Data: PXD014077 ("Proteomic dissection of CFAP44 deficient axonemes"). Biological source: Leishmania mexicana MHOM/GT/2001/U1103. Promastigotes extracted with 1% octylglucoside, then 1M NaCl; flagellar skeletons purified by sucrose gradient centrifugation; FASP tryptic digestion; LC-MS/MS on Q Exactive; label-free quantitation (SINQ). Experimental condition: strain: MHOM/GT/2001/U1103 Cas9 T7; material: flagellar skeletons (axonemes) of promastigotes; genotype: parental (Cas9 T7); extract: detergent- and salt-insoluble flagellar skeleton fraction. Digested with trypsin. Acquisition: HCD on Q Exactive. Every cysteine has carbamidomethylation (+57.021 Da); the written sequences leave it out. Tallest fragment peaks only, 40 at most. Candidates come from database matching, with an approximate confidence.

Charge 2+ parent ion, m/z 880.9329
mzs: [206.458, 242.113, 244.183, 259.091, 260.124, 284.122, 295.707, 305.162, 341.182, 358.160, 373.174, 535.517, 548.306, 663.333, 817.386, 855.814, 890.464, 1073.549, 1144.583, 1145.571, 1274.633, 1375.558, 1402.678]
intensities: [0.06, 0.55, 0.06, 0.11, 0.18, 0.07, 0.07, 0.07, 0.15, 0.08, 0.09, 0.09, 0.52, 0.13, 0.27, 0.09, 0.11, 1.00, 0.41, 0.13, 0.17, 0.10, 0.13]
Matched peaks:
| m/z | ion |
|---|---|
| 548.31 | y4 |
| 663.33 | y5 +D |
| 1073.55 | y9 |
| 1144.58 | y10 +A |
| 1402.68 | y12 +EE |
| 260.12 | b3 +SAT |
| 242.11 | b3-H2O |
| 341.18 | b4-H2O |
| 259.09 | int EE |
| 358.16 | int VEE |
Putative peptide: SATVEEAPAELDVHHR, 90%
Modified residues: none | Formula: C74H117N23O27 | Explained intensity: 71% | Bonds covered: 6 of 15 | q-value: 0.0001 | Neutral mass: 1759.851 Da | Order taken from the database: S1-T3, P8-L11, V13-R16